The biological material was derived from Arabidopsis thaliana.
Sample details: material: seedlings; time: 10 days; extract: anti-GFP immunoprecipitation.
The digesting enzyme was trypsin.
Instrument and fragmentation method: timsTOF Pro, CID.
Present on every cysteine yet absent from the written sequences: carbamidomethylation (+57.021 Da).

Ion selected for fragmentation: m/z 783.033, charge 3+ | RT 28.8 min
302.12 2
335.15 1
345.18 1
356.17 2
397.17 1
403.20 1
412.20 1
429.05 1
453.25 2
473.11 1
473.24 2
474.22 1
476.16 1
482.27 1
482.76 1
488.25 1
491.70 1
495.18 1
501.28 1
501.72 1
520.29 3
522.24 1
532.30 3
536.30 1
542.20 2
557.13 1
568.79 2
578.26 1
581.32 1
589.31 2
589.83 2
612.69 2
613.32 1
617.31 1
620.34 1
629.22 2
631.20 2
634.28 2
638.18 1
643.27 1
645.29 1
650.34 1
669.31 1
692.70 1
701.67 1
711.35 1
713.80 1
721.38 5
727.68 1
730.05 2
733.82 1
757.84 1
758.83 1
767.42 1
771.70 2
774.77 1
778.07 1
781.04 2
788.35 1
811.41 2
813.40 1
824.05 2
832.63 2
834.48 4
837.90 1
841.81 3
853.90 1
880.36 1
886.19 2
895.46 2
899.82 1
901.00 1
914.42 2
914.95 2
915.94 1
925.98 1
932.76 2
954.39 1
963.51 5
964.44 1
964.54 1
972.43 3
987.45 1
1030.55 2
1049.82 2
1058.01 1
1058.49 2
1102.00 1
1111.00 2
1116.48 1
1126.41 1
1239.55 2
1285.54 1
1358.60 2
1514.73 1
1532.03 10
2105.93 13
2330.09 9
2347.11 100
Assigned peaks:
mz,ion
620.34,y5
721.38,y6
834.48,y7
963.51,y8
482.27,y8 2+
589.31,y10 2+
711.35,y12 2+
914.42,y15 2+
2105.93,y17
1285.54,b10
643.27,b10 2+
345.18,y3-H2O
474.22,y4-H2O
634.28,b10-H2O 2+
2347.11,precursor
Putative peptide: KIYDEYNDEDVELTKEESK
Reliability: 90%
Theoretical neutral mass: 2346.0751 Da; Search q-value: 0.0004; Neutral mass: 2346.077 Da; Stretches of unproven order: K1-I2, Y3-D4, E5-N7, D8-E9, K15-K19